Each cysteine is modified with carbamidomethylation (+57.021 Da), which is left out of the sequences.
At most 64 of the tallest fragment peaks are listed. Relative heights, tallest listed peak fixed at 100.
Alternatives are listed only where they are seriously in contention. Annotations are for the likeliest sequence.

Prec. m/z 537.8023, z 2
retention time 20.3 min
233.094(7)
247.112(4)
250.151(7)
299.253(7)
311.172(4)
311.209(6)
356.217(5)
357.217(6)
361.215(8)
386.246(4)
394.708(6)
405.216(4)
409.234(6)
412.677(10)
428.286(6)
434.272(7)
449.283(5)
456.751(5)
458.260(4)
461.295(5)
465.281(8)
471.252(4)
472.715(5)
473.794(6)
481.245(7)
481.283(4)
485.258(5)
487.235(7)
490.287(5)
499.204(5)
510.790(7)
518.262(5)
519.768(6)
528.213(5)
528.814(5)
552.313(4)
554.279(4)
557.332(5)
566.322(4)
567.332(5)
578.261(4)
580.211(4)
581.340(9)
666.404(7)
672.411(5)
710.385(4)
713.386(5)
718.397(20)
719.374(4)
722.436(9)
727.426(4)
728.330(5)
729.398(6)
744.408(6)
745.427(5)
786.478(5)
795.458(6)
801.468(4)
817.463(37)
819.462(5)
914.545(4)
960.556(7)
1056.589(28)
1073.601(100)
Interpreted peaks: [(434.272, "y4"), (581.340, "y5 +F"), (718.397, "y6 +H"), (817.463, "y7 +V"), (409.234, "y7^2"), (357.217, "b3 +EKV")]
Matches:
1. EKVHFSLSK [very likely]
Mods: none
Molecular formula: C49H79N13O14
Precursor error: +2.9 ppm
Intensity explained: 16%
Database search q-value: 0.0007
Measured neutral mass: 1073.590 Da
Order not fixed by the main ion series: E1-K2, S6-K9

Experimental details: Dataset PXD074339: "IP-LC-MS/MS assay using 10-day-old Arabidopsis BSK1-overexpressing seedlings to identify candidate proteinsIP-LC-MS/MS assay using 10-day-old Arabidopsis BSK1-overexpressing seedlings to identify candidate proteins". Organism: Arabidopsis thaliana. Recorded for this sample: material: seedlings; time: 10 days; extract: anti-GFP immunoprecipitation. Proteins were subjected to digestion with trypsin. Fragmentation by CID; spectra measured on timsTOF Pro.